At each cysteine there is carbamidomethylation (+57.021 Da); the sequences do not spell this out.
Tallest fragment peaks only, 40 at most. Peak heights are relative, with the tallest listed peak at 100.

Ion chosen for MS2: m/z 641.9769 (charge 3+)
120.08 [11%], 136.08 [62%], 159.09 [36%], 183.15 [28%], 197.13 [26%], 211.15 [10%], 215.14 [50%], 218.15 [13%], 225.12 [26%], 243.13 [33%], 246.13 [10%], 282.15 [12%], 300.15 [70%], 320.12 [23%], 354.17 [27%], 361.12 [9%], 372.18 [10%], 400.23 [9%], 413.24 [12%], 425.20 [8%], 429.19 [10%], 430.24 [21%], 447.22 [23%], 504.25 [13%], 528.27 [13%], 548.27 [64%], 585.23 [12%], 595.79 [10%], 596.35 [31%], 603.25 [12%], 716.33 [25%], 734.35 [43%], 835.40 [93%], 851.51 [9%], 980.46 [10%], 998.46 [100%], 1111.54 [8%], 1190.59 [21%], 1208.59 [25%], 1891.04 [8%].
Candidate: ELEACLPLYTWTNDAK, 99%
Molecular formula: C86H130N20O28S
Precursor mass error: +0.2 ppm
Matched intensity: 73%
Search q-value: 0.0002
From protein: Atlastin-like isoform X1 (LOC113501762, A0A7E5WDP5)
Order not shown by the fragments: E1-L2, A4-C5, N13-D14, A15-K16
Peak annotations:
| m/z | ion |
|---|---|
| 136.08 | Imm-Y |
| 159.09 | Imm-W |
| 183.15 | LP-CO internal |
| 211.15 | LP internal |
| 215.14 | a2 |
| 218.15 | y2 |
| 225.12 | b2-H2O |
| 243.13 | b2 |
| 354.17 | b3-H2O |
| 361.12 | EAC internal |
| 372.18 | b3 |
| 425.20 | b4-H2O |
| 447.22 | y4 |
| 548.27 | y5 |
| 585.23 | b5-H2O |
| 595.79 | y10-H2O(2+) |
| 603.25 | b5 |
| 716.33 | b6 |
| 734.35 | y6 |
| 835.40 | y7 |
| 980.46 | y8-H2O |
| 998.46 | y8 |
| 1111.54 | y9 |
| 1190.59 | b10 |
| 1208.59 | y10 |

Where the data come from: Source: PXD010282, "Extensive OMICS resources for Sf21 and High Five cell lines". The study's record names Spodoptera frugiperda and Trichoplusia ni. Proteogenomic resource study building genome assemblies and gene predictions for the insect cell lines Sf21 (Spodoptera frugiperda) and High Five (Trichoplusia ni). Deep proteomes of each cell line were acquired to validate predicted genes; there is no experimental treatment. Sample conditions: strain: High Five; material: cells; extract: tryptic peptides, high pH reversed-phase prefractionated; method: MaxQuant Andromeda peak list, HCD FTMS. Digested with trypsin. Multiply charged fragments may be listed at their singly charged m/z, since the data were charge-deconvoluted.